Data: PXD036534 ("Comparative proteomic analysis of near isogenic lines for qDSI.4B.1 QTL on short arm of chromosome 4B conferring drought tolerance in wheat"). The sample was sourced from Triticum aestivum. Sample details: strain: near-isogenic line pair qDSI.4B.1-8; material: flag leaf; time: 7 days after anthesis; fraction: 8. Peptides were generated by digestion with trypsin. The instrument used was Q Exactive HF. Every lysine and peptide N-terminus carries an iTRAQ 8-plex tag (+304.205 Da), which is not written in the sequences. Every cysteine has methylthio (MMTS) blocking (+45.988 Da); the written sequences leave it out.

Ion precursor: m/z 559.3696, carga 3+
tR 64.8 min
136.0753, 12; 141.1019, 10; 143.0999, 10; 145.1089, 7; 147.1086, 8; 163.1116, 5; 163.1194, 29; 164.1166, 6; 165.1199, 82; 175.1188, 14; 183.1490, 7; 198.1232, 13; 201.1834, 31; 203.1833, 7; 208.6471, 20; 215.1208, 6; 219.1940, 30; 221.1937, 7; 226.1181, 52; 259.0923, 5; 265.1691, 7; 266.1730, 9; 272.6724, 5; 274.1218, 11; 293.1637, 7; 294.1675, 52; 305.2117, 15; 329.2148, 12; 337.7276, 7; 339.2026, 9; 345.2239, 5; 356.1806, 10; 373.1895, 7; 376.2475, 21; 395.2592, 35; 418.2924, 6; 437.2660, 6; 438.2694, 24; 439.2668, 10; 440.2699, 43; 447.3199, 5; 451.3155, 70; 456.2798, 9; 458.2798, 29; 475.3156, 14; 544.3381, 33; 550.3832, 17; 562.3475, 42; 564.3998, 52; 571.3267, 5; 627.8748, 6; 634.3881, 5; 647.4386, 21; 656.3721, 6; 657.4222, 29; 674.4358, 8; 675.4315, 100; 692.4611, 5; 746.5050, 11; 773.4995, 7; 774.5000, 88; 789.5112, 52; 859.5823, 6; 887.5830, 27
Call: AVSLVLPQLK
ID confidence: 99%
Also possible: nothing close
Elemental formula: C64[13C]14H138N18[15N]2O19
Theoretical neutral mass: 1675.0858 Da
Precursor error: +0.7 ppm
Explained intensity: 55%
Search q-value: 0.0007
Neutral mass: 1675.087 Da
Residues the ladder does not order: none
Marked peaks:
198.1232 → int(PQ-CO)
226.1181 → int(PQ)
305.2117 → whole tag
339.2026 → int(LPQ)
376.2475 → b(1)
395.2592 → y(4)++
438.2694 → int(VLPQ)
447.3199 → a(2)
451.3155 → y(1)
475.3156 → b(2)
544.3381 → b(3)-H2O
562.3475 → b(3)
564.3998 → y(2)
647.4386 → a(4)
657.4222 → b(4)-H2O
675.4315 → b(4)
692.4611 → y(3)
746.5050 → a(5)
774.5000 → b(5)
789.5112 → y(4)
859.5823 → a(6)
887.5830 → b(6)